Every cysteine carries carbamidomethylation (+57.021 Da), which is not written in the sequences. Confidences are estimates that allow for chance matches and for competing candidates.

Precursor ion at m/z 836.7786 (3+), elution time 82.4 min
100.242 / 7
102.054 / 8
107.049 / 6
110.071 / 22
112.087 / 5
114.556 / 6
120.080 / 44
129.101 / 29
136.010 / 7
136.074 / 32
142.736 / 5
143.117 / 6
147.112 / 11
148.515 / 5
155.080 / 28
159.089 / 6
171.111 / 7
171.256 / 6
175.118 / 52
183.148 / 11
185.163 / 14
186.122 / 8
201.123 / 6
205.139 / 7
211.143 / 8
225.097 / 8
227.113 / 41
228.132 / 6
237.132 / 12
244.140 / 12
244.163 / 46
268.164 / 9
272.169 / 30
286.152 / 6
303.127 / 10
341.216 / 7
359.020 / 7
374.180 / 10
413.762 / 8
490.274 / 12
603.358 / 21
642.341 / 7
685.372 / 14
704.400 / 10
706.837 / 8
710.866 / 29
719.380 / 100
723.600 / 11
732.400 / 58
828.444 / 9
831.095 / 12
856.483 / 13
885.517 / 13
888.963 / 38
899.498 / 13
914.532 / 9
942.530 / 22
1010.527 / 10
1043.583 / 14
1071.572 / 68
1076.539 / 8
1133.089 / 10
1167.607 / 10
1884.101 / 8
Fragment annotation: 175.118 y1 | 642.341 y11 2+ | 719.380 y13 2+ | 888.963 y16 2+ | 1133.089 y20 2+ | 244.140 b2 | 490.274 b4 | 603.358 b5 | 732.400 b6 | 942.530 b8 | 1071.572 b9 | 1167.607 b21 2+ | 685.372 y6-NH3 | 899.498 y8-NH3 | 710.866 y13-NH3 2+ | 227.113 b2-NH3 | 374.180 b3-NH3 | 237.132 b4-NH3 2+ | 704.400 a6 | 1043.583 a9 | 831.095 precursor-NH3 3+ | 143.117 internal-LG-CO | 155.080 internal-PG | 171.111 internal-LG | 183.148 internal-PL-CO | 201.123 internal-SL | 211.143 internal-PL | 102.054 Imm-E | 112.087 Imm-R-NH3 | 120.080 Imm-F | 136.074 Imm-Y
What it could be:
1. SRFVIEPLEPGFGYTLGNSLRR (90%)
Mods: none; Calculated monoisotopic mass: 2507.3285 Da; From protein: DNA-directed RNA polymerase subunit alpha (rpoA, P60312); Protein's organism: Streptomyces coelicolor

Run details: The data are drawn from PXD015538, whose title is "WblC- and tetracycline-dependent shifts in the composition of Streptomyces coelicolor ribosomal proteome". Sample organism: Streptomyces coelicolor A3(2). Sample details: strain: A3(2); material: 70S ribosome fraction; genotype: wild type; treatment: untreated. Digest: trypsin. Mass spectrometer Q Exactive, fragmentation HCD.